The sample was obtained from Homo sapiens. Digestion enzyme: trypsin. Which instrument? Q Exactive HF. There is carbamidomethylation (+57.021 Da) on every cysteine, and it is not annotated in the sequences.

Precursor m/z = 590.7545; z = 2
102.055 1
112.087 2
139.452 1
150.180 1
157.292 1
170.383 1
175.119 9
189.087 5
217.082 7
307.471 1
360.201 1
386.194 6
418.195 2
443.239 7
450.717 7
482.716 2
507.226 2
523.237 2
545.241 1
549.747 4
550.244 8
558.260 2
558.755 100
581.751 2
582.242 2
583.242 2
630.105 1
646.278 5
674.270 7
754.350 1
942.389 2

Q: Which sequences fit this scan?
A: SEEGRDM(+15.99)ANR
Certainty: near certain, 99%
Next best: none found

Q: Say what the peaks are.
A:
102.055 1 immonium E
112.087 2 immonium R-17
139.452 1 ?
150.180 1 ?
157.292 1 ?
170.383 1 ?
175.119 9 y1
189.087 5 a2
217.082 7 b2
307.471 1 ?
360.201 1 y3
386.194 6 y7-64(2+)
418.195 2 y7(2+)
443.239 7 y4-64
450.717 7 y8-64(2+)
482.716 2 y8(2+)
507.226 2 ?
523.237 2 ?
545.241 1 ?
549.747 4 ?
550.244 8 ?
558.260 2 y5-64
558.755 100 parent-64(2+)
581.751 2 parent-18(2+)
582.242 2 parent-17(2+)
583.242 2 ?
630.105 1 ?
646.278 5 a6
674.270 7 b6
754.350 1 ?
942.389 2 b9-64